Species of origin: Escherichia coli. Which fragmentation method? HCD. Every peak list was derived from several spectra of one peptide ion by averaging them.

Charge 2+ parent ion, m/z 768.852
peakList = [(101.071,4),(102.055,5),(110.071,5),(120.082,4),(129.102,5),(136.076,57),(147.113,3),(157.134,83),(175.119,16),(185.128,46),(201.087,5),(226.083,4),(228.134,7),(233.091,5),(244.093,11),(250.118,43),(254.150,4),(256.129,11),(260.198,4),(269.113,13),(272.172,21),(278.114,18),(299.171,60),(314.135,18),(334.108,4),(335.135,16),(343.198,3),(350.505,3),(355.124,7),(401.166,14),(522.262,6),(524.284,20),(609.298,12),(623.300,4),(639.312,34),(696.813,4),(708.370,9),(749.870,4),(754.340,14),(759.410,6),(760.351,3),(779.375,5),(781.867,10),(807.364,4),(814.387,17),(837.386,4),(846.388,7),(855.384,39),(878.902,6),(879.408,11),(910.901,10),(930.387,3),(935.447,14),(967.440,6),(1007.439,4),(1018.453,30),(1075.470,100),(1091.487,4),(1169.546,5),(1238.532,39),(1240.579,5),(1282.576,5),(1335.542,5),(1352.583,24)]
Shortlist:
* AINYGYTDDRVYS (confidence 99%)
Modified residues: none
Protein: Fructose-bisphosphate aldolase class 1 (fbaB, P0A991)
Order taken from the database: A1-I2, R10-V11, Y12-S13
Fragment ions: imm Y = 136.076, a2+ = 157.134, b2+ = 185.128, int. IN = 228.134, int. NY-CO = 250.118, y2+ = 269.113, int. NY = 278.114, b3+ = 299.171, int. NYG = 335.135, y4+ = 524.284, y5+ = 639.312, y6+ = 754.340, y7-H2O+ = 837.386, y7+ = 855.384, y8+ = 1018.453, y9+ = 1075.470, y10+ = 1238.532, y11-NH3+ = 1335.542, y11+ = 1352.583